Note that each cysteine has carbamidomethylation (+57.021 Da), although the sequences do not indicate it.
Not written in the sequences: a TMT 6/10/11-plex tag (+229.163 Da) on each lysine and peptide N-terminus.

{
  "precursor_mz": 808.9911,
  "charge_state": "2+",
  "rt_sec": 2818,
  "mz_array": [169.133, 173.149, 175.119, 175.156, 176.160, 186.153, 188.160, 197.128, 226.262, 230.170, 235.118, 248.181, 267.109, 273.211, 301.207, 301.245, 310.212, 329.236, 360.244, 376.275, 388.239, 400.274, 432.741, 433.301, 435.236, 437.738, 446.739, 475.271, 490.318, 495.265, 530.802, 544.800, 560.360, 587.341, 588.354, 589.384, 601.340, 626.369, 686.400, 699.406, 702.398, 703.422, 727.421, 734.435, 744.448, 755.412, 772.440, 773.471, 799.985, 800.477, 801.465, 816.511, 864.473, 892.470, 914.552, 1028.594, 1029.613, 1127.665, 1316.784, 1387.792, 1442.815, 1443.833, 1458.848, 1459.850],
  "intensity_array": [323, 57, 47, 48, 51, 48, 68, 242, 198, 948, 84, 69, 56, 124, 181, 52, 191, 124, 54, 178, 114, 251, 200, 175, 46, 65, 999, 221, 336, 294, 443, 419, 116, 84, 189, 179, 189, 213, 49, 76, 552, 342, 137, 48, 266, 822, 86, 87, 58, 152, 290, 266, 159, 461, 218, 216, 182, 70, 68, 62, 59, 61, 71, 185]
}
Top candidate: ASSLNVLNVGGK (confidence 99%)
Modified residues: only the fixed ones
Calculated monoisotopic mass: 1615.9663 Da
Error: +0.8 ppm
Backbone bonds with an ion: 11 of 11
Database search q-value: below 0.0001
Observed mass: 1615.968 Da
Residues whose order the peaks leave open: none
Fragment ions:
ion	m/z
intact tag	230.170
a1+	273.211
b1+	301.207
a2+	360.244
y1+	376.275
b2+	388.239
y2+	433.301
b3+	475.271
y3+	490.318
a4+	560.360
b4+	588.354
y4+	589.384
y5-NH3+	686.400
b5+	702.398
y5+	703.422
a6+	773.471
precursor-H2O++	799.985
precursor-NH3++	800.477
b6+	801.465
y6+	816.511
b7+	914.552
b8+	1028.594
y8+	1029.613
b9+	1127.665
y11+	1316.784

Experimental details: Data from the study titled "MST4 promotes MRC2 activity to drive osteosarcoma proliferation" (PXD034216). The sample analysed here came from Homo sapiens. The sample: strain: SaOS-2; material: osteosarcoma cells; tmt mix: MST4 overexpression and empty vector control, three replicates each. Protein digestion was performed with trypsin. Instrument: Orbitrap Fusion (fragmentation by HCD).